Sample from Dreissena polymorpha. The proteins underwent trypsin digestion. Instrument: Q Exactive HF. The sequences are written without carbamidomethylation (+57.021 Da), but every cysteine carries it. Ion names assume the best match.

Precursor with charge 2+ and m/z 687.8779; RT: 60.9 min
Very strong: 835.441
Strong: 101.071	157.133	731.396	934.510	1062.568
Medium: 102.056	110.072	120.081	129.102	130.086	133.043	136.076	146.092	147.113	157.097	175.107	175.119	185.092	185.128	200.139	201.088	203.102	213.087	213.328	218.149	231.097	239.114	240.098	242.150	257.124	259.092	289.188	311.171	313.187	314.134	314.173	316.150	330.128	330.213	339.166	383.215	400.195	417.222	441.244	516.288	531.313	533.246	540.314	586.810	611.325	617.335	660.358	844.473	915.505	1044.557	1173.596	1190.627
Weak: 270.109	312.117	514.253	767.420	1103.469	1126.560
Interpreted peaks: 175.119 = y1+ +R, 417.222 = y4+ +NGA, 516.288 = y5+ +V, 617.335 = y6+ +T, 835.441 = y8+ +FA, 934.510 = y9+ +V, 1062.568 = y10+ +Q, 1190.627 = y11+ +Q, 185.128 = b2+ +AL, 313.187 = b3+ +Q, 441.244 = b4+ +Q, 540.314 = b5+ +V, 400.195 = y4-NH3+, 1044.557 = y10-H2O+, 1173.596 = y11-NH3+, 586.810 = y11-H2O++, 157.133 = a2+, 242.150 = internal-LQ, 257.124 = internal-QQ, 101.071 = imm Q, 120.081 = imm F
ID: ALQQVFATVNGAR
How sure: near certain
PTMs: none
Calculated monoisotopic mass: 1373.7415 Da
Explained intensity: 54%
Bond coverage: 8 of 12
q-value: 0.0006
Source protein: Uncharacterized protein (DPMN_163179, A0A9D4ERL0)
Position in protein: 274-286
Protein's organism: Dreissena polymorpha
Precursor neutral mass: 1373.741 Da